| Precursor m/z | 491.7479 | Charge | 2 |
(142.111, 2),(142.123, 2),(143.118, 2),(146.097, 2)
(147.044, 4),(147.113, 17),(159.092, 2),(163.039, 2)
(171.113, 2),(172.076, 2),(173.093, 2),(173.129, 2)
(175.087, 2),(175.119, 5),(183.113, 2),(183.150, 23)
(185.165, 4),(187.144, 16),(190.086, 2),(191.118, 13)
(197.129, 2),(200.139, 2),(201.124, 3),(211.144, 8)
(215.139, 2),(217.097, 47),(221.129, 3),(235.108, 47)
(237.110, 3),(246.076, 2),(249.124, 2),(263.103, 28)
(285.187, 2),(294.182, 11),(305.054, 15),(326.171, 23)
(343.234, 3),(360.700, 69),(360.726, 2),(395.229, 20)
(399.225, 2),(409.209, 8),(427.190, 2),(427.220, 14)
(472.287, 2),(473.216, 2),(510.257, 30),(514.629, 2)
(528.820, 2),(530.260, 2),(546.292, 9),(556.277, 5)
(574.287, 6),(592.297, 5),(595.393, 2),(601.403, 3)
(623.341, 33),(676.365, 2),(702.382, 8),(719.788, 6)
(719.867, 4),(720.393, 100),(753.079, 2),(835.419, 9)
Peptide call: FDPLDTFK [99%]
Modified residues: none; Mass error: +0.5 ppm; Matched intensity: 70%; Bond coverage: 7 of 7; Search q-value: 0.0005; Protein: Serine protease inhibitor A3N (Serpina3n, Q91WP6); Species: Mus musculus; Observed mass: 981.481 Da; Cleavage: one end was not made by the enzyme; Order taken from the database: none
Interpreted peaks:
147.113,y1+ +K
294.182,y2+ +F
395.229,y3+ +T
510.257,y4+ +D
623.341,y5+ +L
720.393,y6+ +P
360.700,y6++
835.419,y7+ +D
263.103,b2+ +FD
702.382,y6-H2O+
409.209,y7-H2O++
235.108,a2+
183.150,PL-CO internal
211.144,PL internal
221.129,TF-CO internal
249.124,TF internal
326.171,DPL internal
427.220,PLDT internal
574.287,PLDTF internal

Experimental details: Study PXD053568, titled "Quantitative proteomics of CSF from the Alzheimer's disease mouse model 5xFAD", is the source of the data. In terms of species, the sample is from Mus musculus. The sample: material: cerebrospinal fluid. Peptides were produced with trypsin as the protease. Spectra were acquired by HCD fragmentation; the instrument was Q Exactive HF.